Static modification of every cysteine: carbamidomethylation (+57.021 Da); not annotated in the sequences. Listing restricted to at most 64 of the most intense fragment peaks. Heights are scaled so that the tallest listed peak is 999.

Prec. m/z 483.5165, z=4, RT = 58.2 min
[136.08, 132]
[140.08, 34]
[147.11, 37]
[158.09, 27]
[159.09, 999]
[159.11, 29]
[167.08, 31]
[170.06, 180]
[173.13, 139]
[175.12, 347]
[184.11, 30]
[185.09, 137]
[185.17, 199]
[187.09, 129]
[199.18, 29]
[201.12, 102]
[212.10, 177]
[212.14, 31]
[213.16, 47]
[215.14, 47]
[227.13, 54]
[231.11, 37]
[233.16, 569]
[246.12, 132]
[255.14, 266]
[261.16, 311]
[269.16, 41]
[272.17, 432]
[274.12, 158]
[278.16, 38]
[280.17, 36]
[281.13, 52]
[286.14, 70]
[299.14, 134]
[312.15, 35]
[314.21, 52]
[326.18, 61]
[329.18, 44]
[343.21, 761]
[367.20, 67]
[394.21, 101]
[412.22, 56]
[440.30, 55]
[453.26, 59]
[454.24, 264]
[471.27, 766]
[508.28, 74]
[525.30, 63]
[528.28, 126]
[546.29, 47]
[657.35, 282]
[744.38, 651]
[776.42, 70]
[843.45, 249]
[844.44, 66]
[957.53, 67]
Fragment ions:
y1 +R	175.12
y2 +P	272.17
y3 +A	343.21
y4 +Q	471.27
y5 +W	657.35
y5++	329.18
y6 +S	744.38
y7 +V	843.45
b2 +FL	261.16
y1-NH3	158.09
y2-NH3	255.14
y3-NH3	326.18
y4-H2O	453.26
y4-NH3	454.24
y14-H2O++	776.42
b5-H2O	546.29
a2	233.16
int SL-CO	173.13
int PN-CO	184.11
int LV-CO	185.17
int SL	201.12
int PN	212.10
int LV	213.16
int LT	215.14
int SW-CO	246.12
int SW	274.12
int PNS-H2O	281.13
int PNS	299.14
int SLL	314.21
int PNSL	412.22
int PNSLL	525.30
W immonium	159.09
Rank 1: FLTTTPNSLLVSWQAPR
Probability: 0.99
Chemical formula: C89H139N23O25 | Monoisotopic mass: 1930.0312 Da | Precursor error: +2.9 ppm | Bonds covered: 8 of 16 | Taxon: Mus musculus | Precursor neutral mass: 1930.037 Da | Order not fixed by the main ion series: F1-L2, T3-L10

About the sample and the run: Sample: Mus musculus. The protein sample was treated with trypsin for digestion. MS instrument: Q Exactive.